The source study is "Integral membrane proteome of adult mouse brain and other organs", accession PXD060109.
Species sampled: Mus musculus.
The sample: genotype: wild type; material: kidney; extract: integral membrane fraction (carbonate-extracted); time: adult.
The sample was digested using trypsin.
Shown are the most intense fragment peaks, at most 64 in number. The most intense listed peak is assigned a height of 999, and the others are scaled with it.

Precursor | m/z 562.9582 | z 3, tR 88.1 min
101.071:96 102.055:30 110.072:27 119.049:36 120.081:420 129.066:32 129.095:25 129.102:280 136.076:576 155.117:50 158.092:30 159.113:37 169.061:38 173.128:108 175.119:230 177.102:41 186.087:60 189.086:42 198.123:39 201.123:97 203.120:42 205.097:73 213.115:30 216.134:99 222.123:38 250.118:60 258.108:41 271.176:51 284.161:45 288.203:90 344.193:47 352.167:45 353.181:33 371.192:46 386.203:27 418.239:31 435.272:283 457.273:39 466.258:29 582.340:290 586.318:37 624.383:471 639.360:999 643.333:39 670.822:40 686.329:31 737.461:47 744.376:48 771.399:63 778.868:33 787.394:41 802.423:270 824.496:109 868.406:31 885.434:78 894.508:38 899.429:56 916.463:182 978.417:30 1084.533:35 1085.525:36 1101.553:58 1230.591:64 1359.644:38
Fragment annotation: 101.071 = immonium Q | 102.055 = immonium E | 120.081 = immonium F | 136.076 = immonium Y | 158.092 = y(1)-NH3 | 173.128 = a(2) | 175.119 = y(1) | 177.102 = int. GF-CO | 186.087 = int. GQ | 198.123 = int. SK-H2O | 201.123 = b(2) | 205.097 = int. GF | 216.134 = int. SK | 258.108 = int. QE | 271.176 = y(2)-NH3 | 288.203 = y(2) | 344.193 = int. SKQ | 352.167 = int. GFF | 386.203 = b(7) 2+ | 418.239 = y(3)-NH3 | 435.272 = y(3) | 457.273 = b(4) | 582.340 = y(4) | 586.318 = b(5) | 639.360 = y(5) | 670.822 = y(11)-H2O 2+ | 771.399 = b(7) | 787.394 = y(13) 2+ | 802.423 = y(6) | 868.406 = b(8)-NH3 | 885.434 = b(8) | 916.463 = y(7) | 1101.553 = y(9) | 1230.591 = y(10)
Sequences that fit: {"LSKQEGQNYGFFLR": "99%"}
Theoretical neutral mass: 1685.8526 Da
Error: +0.1 ppm
Explained intensity: 71%
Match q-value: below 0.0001
Protein's organism: Mus musculus
Stretches of unproven order: K3-Q4, G6-Q7